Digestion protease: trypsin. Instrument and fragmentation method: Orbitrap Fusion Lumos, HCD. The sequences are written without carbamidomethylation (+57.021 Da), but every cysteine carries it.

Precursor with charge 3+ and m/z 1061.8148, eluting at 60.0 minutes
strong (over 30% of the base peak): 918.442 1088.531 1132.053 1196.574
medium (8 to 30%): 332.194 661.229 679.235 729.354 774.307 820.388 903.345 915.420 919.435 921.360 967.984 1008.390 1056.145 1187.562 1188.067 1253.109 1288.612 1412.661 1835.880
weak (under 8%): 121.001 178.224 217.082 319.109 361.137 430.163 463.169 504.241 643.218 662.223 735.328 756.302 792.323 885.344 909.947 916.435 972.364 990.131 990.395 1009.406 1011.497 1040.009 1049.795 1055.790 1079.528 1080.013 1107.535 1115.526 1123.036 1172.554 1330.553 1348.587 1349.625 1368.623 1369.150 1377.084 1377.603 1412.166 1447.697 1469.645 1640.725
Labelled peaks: y3 332.194, y5 504.241, y7 729.354, y9 915.420, y11 1115.526, y12 1172.554, y14 1469.645, y14(2+) 735.328, y16(2+) 820.388, y18 1835.880, y18(2+) 918.442, y19(2+) 967.984, y20(2+) 1011.497, y21(2+) 1040.009, y22(2+) 1088.531, y23(2+) 1132.053, y24(2+) 1196.574, y25(2+) 1253.109, y26(2+) 1288.612, y27(2+) 1368.623, y28(2+) 1412.166, b2 217.082, b4 361.137, b7 679.235, b8 792.323, b9 921.360, b10 1008.390, b14 1348.587, y22-H2O(2+) 1079.528, y22-NH3(2+) 1080.013, y23-H2O(2+) 1123.036, y24-H2O(2+) 1187.562, y24-NH3(2+) 1188.067, b5-H2O 430.163, b7-H2O 661.229, b8-H2O 774.307, b9-H2O 903.345, b10-H2O 990.395, b14-H2O 1330.553, precursor-NH3(3+) 1056.145, internal SCA 319.109, y28(2+) iso1 1412.661
Suggested sequence: SEGSSCALESPGSVPVGICHGSLGEPQGN(deam)QGK [0.95]
Elemental formula: C129H207N39O51S2 | Precursor mass error: -0.6 ppm | Matched intensity: 85%